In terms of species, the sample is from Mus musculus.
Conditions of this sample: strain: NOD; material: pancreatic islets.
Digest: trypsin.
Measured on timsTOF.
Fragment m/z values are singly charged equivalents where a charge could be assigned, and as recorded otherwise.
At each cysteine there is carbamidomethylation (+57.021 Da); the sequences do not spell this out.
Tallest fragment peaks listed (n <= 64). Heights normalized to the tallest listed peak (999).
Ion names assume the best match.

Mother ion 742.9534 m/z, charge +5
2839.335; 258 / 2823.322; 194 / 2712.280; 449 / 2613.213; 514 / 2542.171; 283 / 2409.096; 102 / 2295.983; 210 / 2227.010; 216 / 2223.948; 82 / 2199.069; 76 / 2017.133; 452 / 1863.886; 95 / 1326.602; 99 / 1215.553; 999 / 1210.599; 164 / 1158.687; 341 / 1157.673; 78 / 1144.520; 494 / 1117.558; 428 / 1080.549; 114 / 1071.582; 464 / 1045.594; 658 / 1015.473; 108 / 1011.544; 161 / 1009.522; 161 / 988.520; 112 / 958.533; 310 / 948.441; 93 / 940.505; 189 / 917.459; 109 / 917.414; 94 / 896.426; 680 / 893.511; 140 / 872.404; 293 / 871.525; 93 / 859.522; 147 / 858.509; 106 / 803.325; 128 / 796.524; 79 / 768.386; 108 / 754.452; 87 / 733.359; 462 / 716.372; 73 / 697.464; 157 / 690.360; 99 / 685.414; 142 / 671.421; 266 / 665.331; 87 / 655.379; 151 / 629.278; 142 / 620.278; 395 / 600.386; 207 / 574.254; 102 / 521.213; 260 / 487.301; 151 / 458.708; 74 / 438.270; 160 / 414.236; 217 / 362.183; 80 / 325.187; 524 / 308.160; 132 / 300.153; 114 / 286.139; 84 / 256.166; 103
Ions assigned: {"LAA internal": 256.166, "b3": 300.153, "y4": 487.301, "y5": 600.386, "b6": 629.278, "y6": 671.421, "y9-H2O": 940.505, "y9": 958.533, "y21²⁺": 1080.549, "b23": 2409.096, "y24": 2542.171, "y25": 2613.213, "y26": 2712.280, "y27-NH3": 2823.322}
Potential peptides:
* LADDVDLEQVANETHGHVGADLAALCSEAALQAIR + a calcium ion in place of two protons (+37.947 Da) (site open) (40%)
Neutral mass: 3709.731 Da